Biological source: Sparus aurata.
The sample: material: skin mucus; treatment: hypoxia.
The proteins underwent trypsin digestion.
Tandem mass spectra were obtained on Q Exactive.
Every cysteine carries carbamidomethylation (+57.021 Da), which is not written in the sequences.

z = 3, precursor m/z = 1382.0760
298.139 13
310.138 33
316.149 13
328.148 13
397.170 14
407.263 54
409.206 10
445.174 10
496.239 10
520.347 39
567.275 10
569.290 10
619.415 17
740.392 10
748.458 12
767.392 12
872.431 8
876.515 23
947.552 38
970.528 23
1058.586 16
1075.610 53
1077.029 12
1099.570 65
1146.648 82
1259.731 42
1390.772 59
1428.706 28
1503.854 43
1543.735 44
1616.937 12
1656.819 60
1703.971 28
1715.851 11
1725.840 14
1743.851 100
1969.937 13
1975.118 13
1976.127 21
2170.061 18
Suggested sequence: DTVLSALNREPTMDISPETVGTLSLIMLAQAQEVIFLK
Match probability: 90%
Other contenders: -
Chemical formula: C183H307N45O59S2
Matched intensity: 94%
Protein match: Programmed cell death 6-interacting protein (pdcd6ip, A0A671U1Q6)
Residues: 164-201
Taxon: Sparus aurata
Measured neutral mass: 4143.206 Da
Stretches of unproven order: D1-V3, L4-R9, P11-M13, P17-E18, T19-V20, G21-L23, F36-K38
Labelled peaks: 407.263 y3, 520.347 y4, 619.415 y5, 748.458 y6, 876.515 y7, 947.552 y8, 1075.610 y9, 1146.648 y10, 1259.731 y11, 1390.772 y12, 1503.854 y13, 1616.937 y14, 1703.971 y15, 1975.118 y18, 316.149 b3, 970.528 b9, 1099.570 b10, 1428.706 b13, 1543.735 b14, 1656.819 b15, 1743.851 b16, 872.431 b16^2, 1969.937 b18, 2170.061 b20, 1058.586 y9-17, 298.139 b3-18, 569.290 b6-18, 1725.840 b16-18, 1077.029 b20-17^2, 1715.851 a16, 310.138 int. EPT-18, 328.148 int. EPT, 445.174 int. PTMD, 1976.127 y18 isotope